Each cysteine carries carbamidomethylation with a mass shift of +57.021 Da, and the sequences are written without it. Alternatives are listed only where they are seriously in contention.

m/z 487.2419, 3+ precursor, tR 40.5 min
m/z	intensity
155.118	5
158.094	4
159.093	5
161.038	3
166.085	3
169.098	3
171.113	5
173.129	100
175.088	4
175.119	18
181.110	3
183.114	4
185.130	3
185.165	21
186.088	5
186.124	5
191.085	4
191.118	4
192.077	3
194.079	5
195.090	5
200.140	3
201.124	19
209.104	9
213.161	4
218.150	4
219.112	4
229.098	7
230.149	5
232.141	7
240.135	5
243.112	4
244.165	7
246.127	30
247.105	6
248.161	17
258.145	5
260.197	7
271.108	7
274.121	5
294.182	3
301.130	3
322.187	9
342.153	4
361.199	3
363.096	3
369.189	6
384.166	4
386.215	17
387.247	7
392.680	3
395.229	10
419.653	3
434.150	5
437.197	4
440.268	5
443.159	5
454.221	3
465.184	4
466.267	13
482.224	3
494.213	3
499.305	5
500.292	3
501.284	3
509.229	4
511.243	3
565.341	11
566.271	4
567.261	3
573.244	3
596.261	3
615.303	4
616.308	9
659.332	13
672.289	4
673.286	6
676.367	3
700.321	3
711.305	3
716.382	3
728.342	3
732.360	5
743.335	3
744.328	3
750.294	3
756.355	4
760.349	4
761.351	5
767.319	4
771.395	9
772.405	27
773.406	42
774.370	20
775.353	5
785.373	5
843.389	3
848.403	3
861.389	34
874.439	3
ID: CLAHNNGQVAFTK
Confidence in the match: 0.90
Precursor error: +0.1 ppm | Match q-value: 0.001 | From protein: Transferrin (692564, O97158) | Protein positions: 228-240 | Termini: one end was not made by the enzyme | Residues whose order the peaks leave open: C1-L2, A3-N5, N6-G7, Q8-V9, T12-K13
Fragment assignments:
y2+ 248.16
y3+ 395.23
y4+ 466.27
b2+ 274.12
b5+ 596.26
b7+ 767.32
b7++ 384.17
y2-H2O+ 230.15
y6-NH3+ 676.37
b7-NH3+ 750.29
a2+ 246.13

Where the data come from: Species: Bombyx mori. The sample: material: whole animal; time: egg, freshly laid (white); stage: egg. Protease used: trypsin. Mass spectrometer Orbitrap Exploris 480, fragmentation HCD.